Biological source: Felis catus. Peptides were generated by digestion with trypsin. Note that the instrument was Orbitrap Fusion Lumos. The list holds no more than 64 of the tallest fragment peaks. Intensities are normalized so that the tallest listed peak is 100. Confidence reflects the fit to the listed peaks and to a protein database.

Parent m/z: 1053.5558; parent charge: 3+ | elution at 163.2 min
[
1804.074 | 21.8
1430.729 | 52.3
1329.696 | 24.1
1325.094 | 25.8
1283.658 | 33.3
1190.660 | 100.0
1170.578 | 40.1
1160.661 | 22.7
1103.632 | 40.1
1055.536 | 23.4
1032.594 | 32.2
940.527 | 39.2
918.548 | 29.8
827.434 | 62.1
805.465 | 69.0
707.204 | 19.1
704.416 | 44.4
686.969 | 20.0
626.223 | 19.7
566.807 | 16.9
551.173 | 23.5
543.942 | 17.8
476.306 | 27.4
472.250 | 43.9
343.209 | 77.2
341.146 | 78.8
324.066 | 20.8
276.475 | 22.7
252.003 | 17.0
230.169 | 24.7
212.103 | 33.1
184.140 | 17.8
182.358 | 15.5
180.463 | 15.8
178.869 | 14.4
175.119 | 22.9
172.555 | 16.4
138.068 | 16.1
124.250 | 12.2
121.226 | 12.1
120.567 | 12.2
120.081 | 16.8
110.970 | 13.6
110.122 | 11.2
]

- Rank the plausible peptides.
  - (+229.16)-FVLDTLNASPNEVVFLDDIGANLEPAR, 0.99

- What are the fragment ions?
  y1 (175.119); y3 (343.209); y4 (472.250); y8 (827.434); y9 (940.527); y11 (1170.578); y12 (1283.658); y13 (1430.729); b2 (476.306); b4 (704.416); b5 (805.465); b6 (918.548); b7 (1032.594); b8 (1103.632); b9 (1190.660); internal-PN (212.103); internal-PNE (341.146); Imm-F (120.081); cleaved tag (230.169)

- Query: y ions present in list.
  y1, y3, y4, y8, y9, y11, y12 and y13.

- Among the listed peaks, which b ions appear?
  b2, b4, b5, b6, b7, b8 and b9.

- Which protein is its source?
  AB hydrolase-1 domain-containing protein (EPHX2, A0ABI7ZL20), residues 167 to 193.